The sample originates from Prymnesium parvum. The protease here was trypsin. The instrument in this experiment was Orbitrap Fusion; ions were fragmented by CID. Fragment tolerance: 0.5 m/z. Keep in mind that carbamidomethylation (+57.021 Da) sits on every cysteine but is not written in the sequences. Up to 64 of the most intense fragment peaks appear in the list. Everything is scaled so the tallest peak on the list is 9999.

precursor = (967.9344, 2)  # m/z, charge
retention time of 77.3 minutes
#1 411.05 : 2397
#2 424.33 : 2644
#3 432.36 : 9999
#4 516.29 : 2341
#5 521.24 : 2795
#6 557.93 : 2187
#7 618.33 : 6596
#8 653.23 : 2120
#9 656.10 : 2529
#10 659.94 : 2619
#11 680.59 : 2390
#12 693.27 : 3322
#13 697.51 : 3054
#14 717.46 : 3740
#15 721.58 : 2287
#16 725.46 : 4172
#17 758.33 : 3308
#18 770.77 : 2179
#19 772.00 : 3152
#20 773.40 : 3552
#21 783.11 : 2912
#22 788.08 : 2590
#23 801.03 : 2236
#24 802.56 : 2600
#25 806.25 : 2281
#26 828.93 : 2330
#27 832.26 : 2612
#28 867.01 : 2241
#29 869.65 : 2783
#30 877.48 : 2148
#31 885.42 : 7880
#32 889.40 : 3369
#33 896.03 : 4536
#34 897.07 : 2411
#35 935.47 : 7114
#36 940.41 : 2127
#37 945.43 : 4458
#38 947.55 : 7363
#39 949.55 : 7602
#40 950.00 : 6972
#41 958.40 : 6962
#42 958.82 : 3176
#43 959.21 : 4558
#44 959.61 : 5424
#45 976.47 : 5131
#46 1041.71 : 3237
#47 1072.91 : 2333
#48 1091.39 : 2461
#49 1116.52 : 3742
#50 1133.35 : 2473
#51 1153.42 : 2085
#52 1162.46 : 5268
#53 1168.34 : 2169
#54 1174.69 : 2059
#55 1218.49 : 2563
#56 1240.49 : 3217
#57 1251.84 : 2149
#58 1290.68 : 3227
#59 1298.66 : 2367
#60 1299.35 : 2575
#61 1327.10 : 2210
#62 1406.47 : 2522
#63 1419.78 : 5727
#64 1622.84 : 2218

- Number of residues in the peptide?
  Residues: 18.

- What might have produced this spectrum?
  LADSEEQADSGDVWSVAR
P(correct): 99%
Could also be: n/a

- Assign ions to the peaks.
  432.36 is y4 | 516.29 is b5 | 618.33 is y5 | 717.46 is y6 | 773.40 is b7 | 832.26 is y7 | 889.40 is y8 | 958.82 is precursor-18^2 | 976.47 is y9 | 1091.39 is y10 | 1162.46 is y11 | 1218.49 is b12 | 1290.68 is y12 | 1419.78 is y13

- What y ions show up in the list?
  y4, y5, y6, y7, y8, y9, y10, y11, y12 and y13.

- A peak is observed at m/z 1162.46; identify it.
  The ion observed at m/z 1162.46 is y11. It represents the last 11 residues (ADSGDVWSVAR), charge 1+.

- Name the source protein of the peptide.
  Dymeclin (AB1Y20_016501, A0AB34IDG6), residues 609 to 626.

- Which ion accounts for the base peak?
  At m/z 432.36 the ion is y4, which denotes the last 4 residues (SVAR), charge 1+.